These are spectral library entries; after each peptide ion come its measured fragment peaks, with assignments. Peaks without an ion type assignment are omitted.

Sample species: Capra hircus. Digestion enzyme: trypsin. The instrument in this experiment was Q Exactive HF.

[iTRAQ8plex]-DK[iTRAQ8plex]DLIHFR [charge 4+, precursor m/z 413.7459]
(110.071,72) immonium H
(112.087,3) immonium R-17
(158.093,7) y1-17
(175.119,41) y1
(230.127,28) y3^2
(251.150,8) int(IH)
(257.140,12) int(HF-28)
(285.135,14) int(HF)
(286.668,3) y4^2
(305.161,9) y2-17
(322.188,34) y2
(420.236,35) b1
(426.770,13) b2^2
(442.220,13) y3-17
(459.246,56) y3
(484.283,100) b3^2
(540.824,6) b4^2
(548.331,10) int(K[iTRAQ8plex]D)
(572.330,20) y4
(685.416,4) y5
(800.439,3) y6
Probability: 0.99